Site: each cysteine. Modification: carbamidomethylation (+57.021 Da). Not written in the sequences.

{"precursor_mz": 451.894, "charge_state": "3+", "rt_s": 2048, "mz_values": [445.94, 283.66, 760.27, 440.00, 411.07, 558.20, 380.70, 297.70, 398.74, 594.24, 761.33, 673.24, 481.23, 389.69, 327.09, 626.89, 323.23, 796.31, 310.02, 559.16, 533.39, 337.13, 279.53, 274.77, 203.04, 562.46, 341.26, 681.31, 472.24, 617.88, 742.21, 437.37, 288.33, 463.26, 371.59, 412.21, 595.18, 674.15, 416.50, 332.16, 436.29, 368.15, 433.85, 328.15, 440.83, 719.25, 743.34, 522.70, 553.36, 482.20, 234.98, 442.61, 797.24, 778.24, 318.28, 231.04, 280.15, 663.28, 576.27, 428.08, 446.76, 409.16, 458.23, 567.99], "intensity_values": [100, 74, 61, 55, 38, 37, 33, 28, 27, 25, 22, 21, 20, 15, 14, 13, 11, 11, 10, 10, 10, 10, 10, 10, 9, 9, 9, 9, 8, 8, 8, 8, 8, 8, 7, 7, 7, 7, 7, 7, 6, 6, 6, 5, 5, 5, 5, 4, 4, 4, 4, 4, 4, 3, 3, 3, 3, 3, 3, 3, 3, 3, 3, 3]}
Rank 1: TEHLLSDFTYK
Confidence: almost certain
Other possibilities: n/a
Mods: none
Chemical formula: C62H92N14O20
Matched intensity: 66%
Measured neutral mass: 1352.660 Da
Identified fragments: [(203.04, "a2"), (231.04, "b2"), (279.53, "y4 2+"), (297.70, "b5 2+"), (310.02, "y2"), (337.13, "y5 2+"), (341.26, "b6 2+"), (368.15, "b3"), (380.70, "y6 2+"), (389.69, "b7-H2O 2+"), (398.74, "b7 2+"), (411.07, "y3"), (412.21, "y3 isotope"), (445.94, "p-H2O 3+"), (472.24, "b8 2+"), (481.23, "b4"), (482.20, "b4 isotope"), (522.70, "b9 2+"), (558.20, "y4"), (559.16, "y4 isotope"), (562.46, "y9 2+"), (576.27, "b5-H2O"), (594.24, "b5"), (617.88, "y10-H2O 2+"), (626.89, "y10 2+"), (663.28, "b6-H2O"), (673.24, "y5"), (674.15, "y5 isotope"), (681.31, "b6"), (760.27, "y6"), (761.33, "y6 isotope"), (796.31, "b7"), (797.24, "b7 isotope")]

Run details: Experimental condition: run type: standard; material: synthetic tryptic peptide pool. Fragmentation by CID; spectra measured on Orbitrap Fusion ETD. MS2 resolution: low (0.5 m/z tolerance). The sample consists of synthetic peptides.